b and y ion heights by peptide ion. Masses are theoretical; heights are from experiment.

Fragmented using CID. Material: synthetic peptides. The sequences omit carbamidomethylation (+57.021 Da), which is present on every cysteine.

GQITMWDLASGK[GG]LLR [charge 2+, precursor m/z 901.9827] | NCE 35
288.20 6 y2
299.17 3 b3
400.22 9 b4
401.29 20 y3
486.30 3 y8²⁺
531.26 9 b5
543.82 1 y9²⁺
636.86 8 y10²⁺
643.42 17 y4
700.45 84 y5
701.84 28 b12²⁺
702.38 11 y11²⁺
717.34 13 b6
752.90 36 y12²⁺
758.38 4 b13²⁺
787.48 100 y6
809.44 36 y13²⁺
814.93 6 b14²⁺
832.37 15 b7
858.52 80 y7
945.45 18 b8
971.60 41 y8
1016.49 25 b9
1086.63 71 y9
1103.52 17 b10
1160.54 4 b11
1272.71 78 y10
1402.68 10 b12
1403.75 27 y11
1504.79 13 y12
1515.76 7 b13
1628.85 17 b14

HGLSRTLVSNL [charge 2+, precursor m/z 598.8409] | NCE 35
195.09 24 b2
246.14 10 y2
308.17 19 b3
333.18 14 y3
383.22 48 b7²⁺
432.76 100 b8²⁺
476.27 52 b9²⁺
530.31 14 y10²⁺
533.29 90 b10²⁺
545.33 14 y5
551.30 33 b5
652.35 5 b6
765.44 43 b7
802.48 10 y7
864.51 71 b8
889.51 52 y8
951.54 19 b9
1002.59 43 y9
1059.62 95 y10

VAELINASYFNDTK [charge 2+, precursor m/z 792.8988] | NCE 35
248.16 4 y2
300.16 9 b3
363.19 6 y3
413.24 22 b4
437.70 2 y7²⁺
477.23 20 y4
526.32 29 b5
530.24 4 y9²⁺
624.30 31 y5
640.37 12 b6
643.32 2 y11²⁺
707.85 18 y12²⁺
711.40 27 b7
743.36 13 y13²⁺
787.36 16 y6
874.39 68 y7
945.43 39 y8
961.50 11 b9
1059.47 100 y9
1108.57 13 b10
1172.56 31 y10
1222.61 5 b11
1285.64 9 y11
1337.64 6 b12
1414.68 2 y12
1438.68 4 b13

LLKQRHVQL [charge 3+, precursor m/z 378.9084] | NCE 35
132.10 10 y1
227.18 9 b2
242.17 10 b4²⁺
260.16 5 y2
320.22 1 b5²⁺
326.70 1 y5²⁺
355.27 1 b3
359.23 4 y3
388.75 21 b6²⁺
390.73 2 y6²⁺
438.28 31 b7²⁺
454.77 46 y7²⁺
502.31 100 b8²⁺
511.32 59 y8²⁺

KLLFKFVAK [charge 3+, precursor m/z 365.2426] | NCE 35
147.11 13 y1
218.15 16 y2
232.65 42 y4²⁺
315.72 3 b5²⁺
317.22 23 y3
355.27 26 b3
389.25 10 b6²⁺
426.77 29 y7²⁺
464.29 42 y4
474.31 19 b8²⁺
483.31 100 y8²⁺
502.34 13 b4
630.43 10 b5
739.45 3 y6

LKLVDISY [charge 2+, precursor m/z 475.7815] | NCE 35
182.08 38 y1
242.19 16 b2
269.11 79 y2
355.27 5 b3
382.20 11 y3
385.24 5 b7²⁺
419.24 1 y7²⁺
454.34 100 b4
497.22 59 y4
569.37 15 b5
596.29 5 y5
682.45 59 b6
709.38 26 y6
769.48 60 b7
837.47 2 y7

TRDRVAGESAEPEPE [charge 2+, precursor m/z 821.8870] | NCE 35
245.11 12 y2
258.16 1 b2
373.18 15 b3
374.16 1 y3
443.23 7 b8²⁺
471.21 11 y4
486.75 3 b9²⁺
522.27 9 b10²⁺
529.28 2 b4
586.79 66 b11²⁺
628.35 1 b5
635.31 9 b12²⁺
699.39 100 b6
748.36 10 b14²⁺
756.41 4 b7
758.32 4 y7
771.36 2 y14²⁺
885.45 8 b8
1043.52 7 b10
1172.57 19 b11
1270.59 21 y12
1385.62 6 y13

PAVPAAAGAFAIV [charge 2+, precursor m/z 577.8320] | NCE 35
169.10 4 b2
231.17 6 y2
268.17 26 b3
302.21 4 y3
436.26 7 b5
449.28 15 y4
507.29 26 b6
520.31 100 y5
635.35 4 b8
648.37 20 y7
706.39 13 b9
719.41 7 y8
853.46 9 b10
887.50 87 y10
924.49 31 b11
1037.58 7 b12

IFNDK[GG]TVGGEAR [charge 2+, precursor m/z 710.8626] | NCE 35
246.16 13 y2
261.16 7 b2
375.20 6 b3
417.21 14 b6²⁺
432.22 15 y4
466.75 7 b7²⁺
489.24 56 y5
490.23 22 b4
495.26 2 b8²⁺
523.77 8 b9²⁺
580.79 59 y10²⁺
588.31 33 y6
623.81 6 b11²⁺
654.32 100 y11²⁺
689.36 69 y7
732.37 12 b5
833.42 12 b6
931.50 22 y8
932.48 26 b7
989.51 10 b8
1046.53 20 b9
1160.57 19 y10
1175.57 10 b10
1246.61 6 b11

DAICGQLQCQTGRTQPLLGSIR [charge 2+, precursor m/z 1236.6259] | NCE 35
432.26 1 y4
755.48 8 y7
883.54 3 y8
914.50 2 y16²⁺
984.58 5 y9
1007.04 3 y18²⁺
1087.05 1 y19²⁺
1143.59 2 y20²⁺
1179.11 100 y21²⁺
1197.71 2 y11
1488.67 2 b13
1717.77 3 b15

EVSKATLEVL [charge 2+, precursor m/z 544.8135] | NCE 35
229.12 11 b2
231.17 38 y2
258.14 3 b5²⁺
316.15 1 b3
360.21 28 y3
365.21 1 b7²⁺
387.24 3 y7²⁺
429.73 13 b8²⁺
430.76 6 y8²⁺
444.25 14 b4
473.30 23 y4
479.27 100 b9²⁺
480.29 8 y9²⁺
515.28 5 b5
574.34 9 y5
616.33 10 b6
645.38 8 y6
729.41 22 b7
773.48 6 y7
858.46 48 b8
860.51 25 y8
957.53 30 b9
959.58 15 y9

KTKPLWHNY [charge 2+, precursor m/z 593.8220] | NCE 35
182.08 8 y1
230.15 8 b2
296.12 11 y2
310.13 3 y4²⁺
358.24 11 b3
366.68 6 y5²⁺
415.20 3 y6²⁺
433.18 17 y3
446.26 11 b7²⁺
455.30 6 b4
479.25 8 y7²⁺
503.29 100 b8²⁺
529.77 28 y8²⁺
568.38 14 b5
619.26 11 y4
732.35 3 y5
754.46 17 b6
829.40 56 y6
891.52 25 b7
957.49 14 y7
1005.56 8 b8
1058.54 19 y8